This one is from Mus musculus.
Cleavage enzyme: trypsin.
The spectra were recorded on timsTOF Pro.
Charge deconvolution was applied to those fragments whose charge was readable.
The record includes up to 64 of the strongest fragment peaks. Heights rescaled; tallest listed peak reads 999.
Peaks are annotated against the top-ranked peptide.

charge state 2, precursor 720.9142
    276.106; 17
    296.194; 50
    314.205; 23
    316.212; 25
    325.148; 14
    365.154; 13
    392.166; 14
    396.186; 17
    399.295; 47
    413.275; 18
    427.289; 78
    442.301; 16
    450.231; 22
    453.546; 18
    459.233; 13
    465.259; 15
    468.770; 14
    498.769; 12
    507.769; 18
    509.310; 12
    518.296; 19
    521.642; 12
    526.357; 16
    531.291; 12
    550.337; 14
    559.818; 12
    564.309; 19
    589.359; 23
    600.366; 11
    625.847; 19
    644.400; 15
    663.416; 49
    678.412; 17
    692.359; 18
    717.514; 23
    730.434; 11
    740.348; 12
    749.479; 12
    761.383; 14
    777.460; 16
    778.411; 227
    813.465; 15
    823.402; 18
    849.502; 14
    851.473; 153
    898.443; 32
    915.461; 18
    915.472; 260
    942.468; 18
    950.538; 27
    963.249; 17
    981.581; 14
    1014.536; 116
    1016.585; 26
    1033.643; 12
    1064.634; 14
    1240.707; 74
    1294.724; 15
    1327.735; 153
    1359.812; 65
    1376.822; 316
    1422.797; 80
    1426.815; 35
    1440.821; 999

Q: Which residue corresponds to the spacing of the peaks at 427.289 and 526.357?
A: The difference is 99.068, which corresponds to valine (V), residue mass 99.068.

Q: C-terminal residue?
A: Lysine (K)

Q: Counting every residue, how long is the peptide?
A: It contains 13 residues.

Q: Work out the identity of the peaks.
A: 296.194 is b3-H2O; 314.205 is b3; 399.295 is a4; 413.275 is internal SLLV; 427.289 is b4; 442.301 is y4-CH4SO; 498.769 is y9-H2O(2+); 507.769 is y9(2+); 526.357 is b5; 564.309 is y10(2+); 600.366 is y6-CH4SO; 663.416 is b6; 761.383 is y7-NH3; 777.460 is b7; 778.411 is y7; 851.473 is y8-CH4SO; 898.443 is y8-NH3; 915.472 is y8; 950.538 is y9-CH4SO; 1014.536 is y9; 1016.585 is b10-H2O; 1240.707 is y11; 1294.724 is b12; 1327.735 is y12; 1440.821 is p

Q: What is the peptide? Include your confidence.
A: LSLLVHNASVM[+15.9949]LK (near certain, 99%)